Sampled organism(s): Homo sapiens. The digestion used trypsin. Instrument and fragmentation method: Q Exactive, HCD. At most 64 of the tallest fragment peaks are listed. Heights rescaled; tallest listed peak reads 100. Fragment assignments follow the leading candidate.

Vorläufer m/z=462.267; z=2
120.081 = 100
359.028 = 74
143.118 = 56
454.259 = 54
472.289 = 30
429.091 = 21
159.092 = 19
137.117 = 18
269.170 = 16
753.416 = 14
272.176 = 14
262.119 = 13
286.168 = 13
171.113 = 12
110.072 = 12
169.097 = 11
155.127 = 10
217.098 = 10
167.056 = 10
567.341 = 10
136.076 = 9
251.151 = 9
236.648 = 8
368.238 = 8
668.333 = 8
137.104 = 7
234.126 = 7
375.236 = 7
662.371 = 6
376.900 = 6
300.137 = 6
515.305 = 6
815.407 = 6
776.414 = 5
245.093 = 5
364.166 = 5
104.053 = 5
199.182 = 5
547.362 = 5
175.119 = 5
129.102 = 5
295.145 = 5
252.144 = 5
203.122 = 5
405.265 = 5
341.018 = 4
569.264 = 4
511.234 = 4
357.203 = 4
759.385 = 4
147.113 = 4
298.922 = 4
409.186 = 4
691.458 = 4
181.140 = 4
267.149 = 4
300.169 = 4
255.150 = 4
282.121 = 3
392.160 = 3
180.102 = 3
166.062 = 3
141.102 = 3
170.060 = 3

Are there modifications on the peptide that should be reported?
Yes. Mods: a heavy SILAC label on K8.

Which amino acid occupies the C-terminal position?
Lysine, written K.

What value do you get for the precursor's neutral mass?
The expression (m/z − 1.00728) × 2 evaluates to 922.519 Da.

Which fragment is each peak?
155.127 = y1, 286.168 = y2, 357.203 = y3, 454.259 = y4, 567.341 = y5, 753.416 = y6, 171.113 = b2, 137.117 = y1-18, 143.118 = a2, 300.137 = int. PAM, 104.053 = Imm-M, 159.092 = Imm-W

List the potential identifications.
AVWLPAMK[+8.0142]
Estimated confidence: 0.99